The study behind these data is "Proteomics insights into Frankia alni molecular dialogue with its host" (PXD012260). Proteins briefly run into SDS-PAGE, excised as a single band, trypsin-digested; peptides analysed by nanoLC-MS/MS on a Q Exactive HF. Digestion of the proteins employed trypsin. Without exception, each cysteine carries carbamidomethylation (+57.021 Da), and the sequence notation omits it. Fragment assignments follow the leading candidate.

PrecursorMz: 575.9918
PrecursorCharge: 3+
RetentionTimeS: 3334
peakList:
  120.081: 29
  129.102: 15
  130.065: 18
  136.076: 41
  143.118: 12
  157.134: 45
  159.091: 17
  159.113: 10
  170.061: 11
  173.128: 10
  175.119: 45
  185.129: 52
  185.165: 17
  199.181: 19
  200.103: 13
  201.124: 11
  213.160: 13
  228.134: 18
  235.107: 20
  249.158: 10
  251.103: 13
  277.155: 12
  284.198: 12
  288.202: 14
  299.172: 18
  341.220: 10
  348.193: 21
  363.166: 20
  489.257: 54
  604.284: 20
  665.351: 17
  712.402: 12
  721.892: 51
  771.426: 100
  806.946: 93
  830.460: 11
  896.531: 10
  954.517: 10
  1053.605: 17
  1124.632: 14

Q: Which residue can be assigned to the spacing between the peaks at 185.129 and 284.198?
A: The gap amounts to 99.069; the matching residue is valine (V) at residue mass 99.068.

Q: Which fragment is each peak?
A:
mz,ion
175.119,y1 +R
489.257,y3 +WQ
604.284,y4 +D
830.460,y6 +LL
665.351,y10^2
721.892,y11^2 +L
771.426,y12^2 +V
806.946,y13^2 +A
185.129,b2 +IA
284.198,b3 +V
712.402,b12^2
157.134,a2
185.165,int(VL-CO)
213.160,int(VL)
159.091,immonium W

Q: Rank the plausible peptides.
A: IAVLLRDDLLDWQR
Reliability: very high

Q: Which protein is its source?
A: DUF2000 domain-containing protein (FRAAL2351, Q0RN89), residues 18 to 31.

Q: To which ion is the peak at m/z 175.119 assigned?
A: The ion observed at m/z 175.119 is y1. It represents the last residue (R), charge 1+.

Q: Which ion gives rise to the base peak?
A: At m/z 771.426 the ion is y12^2, which denotes the last 12 residues (VLLRDDLLDWQR), charge 2+.